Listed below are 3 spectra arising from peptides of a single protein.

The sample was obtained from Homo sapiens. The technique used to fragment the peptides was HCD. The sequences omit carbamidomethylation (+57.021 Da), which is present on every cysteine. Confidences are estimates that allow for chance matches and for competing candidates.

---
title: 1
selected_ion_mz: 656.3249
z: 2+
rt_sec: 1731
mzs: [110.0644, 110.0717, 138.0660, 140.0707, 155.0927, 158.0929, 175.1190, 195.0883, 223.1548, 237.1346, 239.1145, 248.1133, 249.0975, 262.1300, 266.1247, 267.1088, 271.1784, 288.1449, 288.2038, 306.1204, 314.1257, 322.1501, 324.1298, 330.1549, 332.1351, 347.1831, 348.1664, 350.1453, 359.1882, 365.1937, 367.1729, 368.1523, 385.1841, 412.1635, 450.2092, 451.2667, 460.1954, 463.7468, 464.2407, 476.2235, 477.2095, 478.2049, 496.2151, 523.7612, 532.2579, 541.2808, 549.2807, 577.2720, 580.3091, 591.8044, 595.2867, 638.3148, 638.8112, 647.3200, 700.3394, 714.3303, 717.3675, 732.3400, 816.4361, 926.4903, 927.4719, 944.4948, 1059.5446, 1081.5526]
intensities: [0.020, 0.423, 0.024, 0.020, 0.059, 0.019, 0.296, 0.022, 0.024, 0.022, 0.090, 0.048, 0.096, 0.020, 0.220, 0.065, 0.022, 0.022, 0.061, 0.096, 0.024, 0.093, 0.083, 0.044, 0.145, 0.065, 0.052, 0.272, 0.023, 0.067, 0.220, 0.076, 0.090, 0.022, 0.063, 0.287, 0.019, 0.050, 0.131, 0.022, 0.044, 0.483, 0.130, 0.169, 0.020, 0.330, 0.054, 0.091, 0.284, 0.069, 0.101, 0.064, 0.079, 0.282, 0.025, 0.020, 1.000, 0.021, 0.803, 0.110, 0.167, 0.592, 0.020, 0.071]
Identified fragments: imm H = 110.07; y1-NH3 = 158.09; y1 = 175.12; int. VH = 237.13; int. TH = 239.11; int. HE-H2O = 249.10; int. HQ = 266.12; int. HE = 267.11; y2-NH3 = 271.18; y2 = 288.20; b3-H2O = 350.15; y5++ = 359.19; int. HQV = 365.19; int. THQ = 367.17; b3 = 368.15; y3 = 451.27; y7-H2O++ = 463.75; y7-NH3++ = 464.24; b4-H2O = 478.20; b4 = 496.22; y8++ = 541.28; b5-H2O = 577.27; y4 = 580.31; y9++ = 591.80; b5 = 595.29; precursor-H2O++ = 647.32; y5-NH3 = 700.34; b6-H2O = 714.33; y5 = 717.37; b6 = 732.34; y6 = 816.44; y7-H2O = 926.49; y7-NH3 = 927.47; y7 = 944.49; y8 = 1081.55
Ranking:
1. ETHQVHEYLR (99%)

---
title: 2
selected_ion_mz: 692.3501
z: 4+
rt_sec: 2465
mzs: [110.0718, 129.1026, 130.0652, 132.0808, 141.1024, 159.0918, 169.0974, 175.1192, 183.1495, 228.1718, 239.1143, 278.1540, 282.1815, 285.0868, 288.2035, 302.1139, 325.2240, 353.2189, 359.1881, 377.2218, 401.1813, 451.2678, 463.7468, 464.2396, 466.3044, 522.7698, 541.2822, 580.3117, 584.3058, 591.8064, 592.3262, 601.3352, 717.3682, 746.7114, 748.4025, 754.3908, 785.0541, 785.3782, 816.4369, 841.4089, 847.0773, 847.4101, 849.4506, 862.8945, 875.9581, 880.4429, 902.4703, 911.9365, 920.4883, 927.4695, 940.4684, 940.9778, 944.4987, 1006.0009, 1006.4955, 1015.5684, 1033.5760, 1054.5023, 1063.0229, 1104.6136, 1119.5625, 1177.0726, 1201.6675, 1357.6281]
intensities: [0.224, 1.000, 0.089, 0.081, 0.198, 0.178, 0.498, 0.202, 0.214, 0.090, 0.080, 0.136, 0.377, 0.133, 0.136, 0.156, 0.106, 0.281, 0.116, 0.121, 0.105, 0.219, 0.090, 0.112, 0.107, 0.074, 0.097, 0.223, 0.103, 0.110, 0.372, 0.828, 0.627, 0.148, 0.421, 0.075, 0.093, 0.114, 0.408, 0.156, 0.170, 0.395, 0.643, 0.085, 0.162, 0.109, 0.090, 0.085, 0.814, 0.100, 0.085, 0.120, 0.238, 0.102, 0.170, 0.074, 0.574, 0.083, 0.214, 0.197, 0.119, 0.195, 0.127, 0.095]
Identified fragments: imm H = 110.07; imm W = 159.09; y1 = 175.12; b2 = 228.17; y2 = 288.20; y5++ = 359.19; int. VWD = 401.18; y3 = 451.27; y7-H2O++ = 463.75; y7-NH3++ = 464.24; y8++ = 541.28; y4 = 580.31; y14+++ = 584.31; y9++ = 591.81; y5 = 717.37; y18+++ = 746.71; y12++ = 754.39; y19+++ = 785.05; y6 = 816.44; y20+++ = 847.08; y20+++ isotope = 847.41; y14++ = 875.96; y7-NH3 = 927.47; y15++ = 940.47; y15++ isotope = 940.98; y7 = 944.50; y16++ = 1006.00; y16++ isotope = 1006.50; y17-NH3++ = 1054.50; y17++ = 1063.02; y18++ = 1119.56; y19++ = 1177.07
Ranking:
1. KVWDLNMESRPVETHQVHEYLR (99%)

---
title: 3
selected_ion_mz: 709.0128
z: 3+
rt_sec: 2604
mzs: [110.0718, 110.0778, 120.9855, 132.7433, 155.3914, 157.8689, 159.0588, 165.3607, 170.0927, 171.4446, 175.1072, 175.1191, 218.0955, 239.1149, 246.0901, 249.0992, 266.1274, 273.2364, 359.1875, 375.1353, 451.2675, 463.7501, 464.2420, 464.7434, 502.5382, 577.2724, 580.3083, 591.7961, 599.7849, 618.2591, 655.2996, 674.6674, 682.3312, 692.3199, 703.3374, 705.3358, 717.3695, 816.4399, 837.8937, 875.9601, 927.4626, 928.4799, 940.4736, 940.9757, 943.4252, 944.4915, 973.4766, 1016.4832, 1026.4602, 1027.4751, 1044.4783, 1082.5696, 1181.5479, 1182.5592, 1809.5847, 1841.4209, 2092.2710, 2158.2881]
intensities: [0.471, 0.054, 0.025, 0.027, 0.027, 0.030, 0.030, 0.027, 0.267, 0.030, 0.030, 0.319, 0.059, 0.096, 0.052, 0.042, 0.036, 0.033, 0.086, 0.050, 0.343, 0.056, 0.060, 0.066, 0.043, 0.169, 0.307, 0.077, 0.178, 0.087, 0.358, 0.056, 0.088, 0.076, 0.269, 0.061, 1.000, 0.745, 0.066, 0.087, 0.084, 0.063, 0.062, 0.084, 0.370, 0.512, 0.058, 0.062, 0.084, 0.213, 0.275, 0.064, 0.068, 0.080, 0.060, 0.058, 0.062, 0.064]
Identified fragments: imm H = 110.07; y1 = 175.12; a2 = 218.10; int. TH = 239.11; b2 = 246.09; y5++ = 359.19; b3 = 375.14; y3 = 451.27; y7-H2O++ = 463.75; y7-NH3++ = 464.24; y7-NH3++ isotope = 464.74; y4 = 580.31; y9++ = 591.80; b5 = 618.26; b11++ = 655.30; precursor-NH3+++ = 703.34; y5 = 717.37; y6 = 816.44; b14++ = 837.89; y14++ = 875.96; y7-NH3 = 927.46; y15++ = 940.47; y15++ isotope = 940.98; b8 = 943.43; y7 = 944.49; a9 = 1016.48; b9-H2O = 1026.46; b9 = 1044.48; b10 = 1181.55; b10 isotope = 1182.56
Ranking:
1. NMESRPVETHQVHEYLR (99%)

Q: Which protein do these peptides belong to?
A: Serine/threonine-protein phosphatase 2A 55 kDa regulatory subunit B delta isoform (PPP2R2D, Q66LE6).

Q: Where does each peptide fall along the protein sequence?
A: KVWDLNMESRPVETHQVHEYLR (315-336), NMESRPVETHQVHEYLR (320-336), ETHQVHEYLR (327-336).

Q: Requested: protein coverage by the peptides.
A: They cover 22 of 453 residues (5%).